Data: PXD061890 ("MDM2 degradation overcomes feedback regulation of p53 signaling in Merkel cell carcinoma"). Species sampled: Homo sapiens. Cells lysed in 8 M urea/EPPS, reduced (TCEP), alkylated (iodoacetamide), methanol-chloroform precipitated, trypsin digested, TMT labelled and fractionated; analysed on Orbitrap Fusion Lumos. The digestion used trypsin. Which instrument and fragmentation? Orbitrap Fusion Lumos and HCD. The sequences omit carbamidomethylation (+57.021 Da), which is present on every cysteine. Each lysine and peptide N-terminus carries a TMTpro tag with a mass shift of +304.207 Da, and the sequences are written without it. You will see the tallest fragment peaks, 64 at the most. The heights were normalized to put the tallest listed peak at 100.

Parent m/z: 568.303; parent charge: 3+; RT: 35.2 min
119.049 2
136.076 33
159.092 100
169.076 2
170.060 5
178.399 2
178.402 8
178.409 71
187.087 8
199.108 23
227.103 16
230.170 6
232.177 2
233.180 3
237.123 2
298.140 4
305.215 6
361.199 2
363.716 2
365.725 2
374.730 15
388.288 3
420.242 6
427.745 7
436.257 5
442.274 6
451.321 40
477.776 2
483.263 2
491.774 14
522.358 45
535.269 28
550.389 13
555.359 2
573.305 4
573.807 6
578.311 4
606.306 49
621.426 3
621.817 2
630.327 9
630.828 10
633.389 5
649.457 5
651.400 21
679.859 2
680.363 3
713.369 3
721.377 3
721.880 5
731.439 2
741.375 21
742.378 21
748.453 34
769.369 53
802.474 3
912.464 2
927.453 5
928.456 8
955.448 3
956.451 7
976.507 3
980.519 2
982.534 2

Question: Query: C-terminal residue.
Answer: K = lysine.

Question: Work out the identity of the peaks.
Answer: y1 at 451.321, y2 at 522.358, y3 at 651.400, y4 at 748.453, y4^2 at 374.730, b1 at 420.242, b2 at 535.269, b3 at 606.306, b4 at 769.369, b5 at 955.448, y3-18 at 633.389, y4-18^2 at 365.725, a3 at 578.311, a4 at 741.375, a5 at 927.453, int(PE-28) at 199.108, int(PE) at 227.103, int(PEA) at 298.140, imm(Y) at 136.076, imm(W) at 159.092, intact tag at 305.215

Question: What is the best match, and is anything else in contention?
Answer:
#1 DDAYWPEAK [high, 99%]

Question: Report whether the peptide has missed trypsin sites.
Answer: The peptide contains none.

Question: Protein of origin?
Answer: Scaffold attachment factor B1 (SAFB, Q15424), residues 720 to 728.